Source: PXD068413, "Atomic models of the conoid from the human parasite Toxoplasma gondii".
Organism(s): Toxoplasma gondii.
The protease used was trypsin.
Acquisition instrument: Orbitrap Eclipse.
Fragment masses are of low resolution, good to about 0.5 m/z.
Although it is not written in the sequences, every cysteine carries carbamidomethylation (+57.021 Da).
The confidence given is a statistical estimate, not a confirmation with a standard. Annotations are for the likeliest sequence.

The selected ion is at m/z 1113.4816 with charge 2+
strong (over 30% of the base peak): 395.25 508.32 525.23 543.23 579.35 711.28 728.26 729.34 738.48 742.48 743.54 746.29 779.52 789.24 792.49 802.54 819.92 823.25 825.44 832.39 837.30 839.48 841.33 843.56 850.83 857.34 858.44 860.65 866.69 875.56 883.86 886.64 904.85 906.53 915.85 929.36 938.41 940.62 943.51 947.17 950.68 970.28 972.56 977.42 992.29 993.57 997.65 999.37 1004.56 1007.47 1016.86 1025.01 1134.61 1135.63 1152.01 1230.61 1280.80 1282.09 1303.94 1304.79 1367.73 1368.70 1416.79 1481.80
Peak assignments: 395.25 [y3 +M(+15.99)TK], 508.32 [y4 +I], 579.35 [y5 +A], 742.48 [y6 +Y], 1004.56 [y8 +DF], 1367.73 [y11 +SFE], 746.29 [b8], 543.23 [b6-NH3], 728.26 [b8-H2O], 841.33 [b9-H2O], 1368.70 [y11 isotope]
First choice: ADSNGDGEISFEDFYAIM(+15.99)TK
Certainty: good
Precursor mass error: +0.7 ppm | Cleavages seen: 7 of 19 | Source protein: Centrin-2 (CEN2, A0A125YZN2) | Organism: Toxoplasma gondii | Observed mass: 2224.949 Da | Residues whose order the peaks leave open: A1-E8, S10-E12, D13-F14, M18-K20